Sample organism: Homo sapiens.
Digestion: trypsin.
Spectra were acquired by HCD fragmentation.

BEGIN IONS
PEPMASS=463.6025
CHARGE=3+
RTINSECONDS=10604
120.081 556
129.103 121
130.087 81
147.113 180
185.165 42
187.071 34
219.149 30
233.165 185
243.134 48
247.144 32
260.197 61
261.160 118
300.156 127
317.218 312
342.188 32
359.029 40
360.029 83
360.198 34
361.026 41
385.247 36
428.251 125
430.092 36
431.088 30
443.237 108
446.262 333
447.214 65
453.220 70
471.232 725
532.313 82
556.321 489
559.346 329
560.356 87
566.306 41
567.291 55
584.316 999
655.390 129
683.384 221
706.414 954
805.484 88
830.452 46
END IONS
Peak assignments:
* 120.081 = immonium F
* 129.103 = y1-H2O
* 130.087 = y1-NH3
* 147.113 = y1
* 187.071 = int. EG
* 219.149 = int. VF-CO
* 233.165 = int. FL-CO
* 243.134 = int. LE
* 247.144 = int. VF
* 260.197 = y2
* 261.160 = int. FL
* 300.156 = int. LEG
* 317.218 = y3
* 342.188 = int. RGQ
* 428.251 = y4-H2O
* 443.237 = a4
* 446.262 = y4
* 453.220 = b4-H2O
* 471.232 = b4
* 556.321 = a5
* 559.346 = y5
* 566.306 = b5-H2O
* 567.291 = b5-NH3
* 584.316 = b5
* 655.390 = a6
* 683.384 = b6
* 706.414 = y6
* 805.484 = y7
* 830.452 = b7
Top hit: ERGQLVFLEGLK
How sure: 0.99
Elemental formula: C63H105N17O18 | Precursor mass error: +2.4 ppm | Intensity explained: 92% | Backbone bonds with an ion: 8 of 11 | Residues whose order the peaks leave open: E1-Q4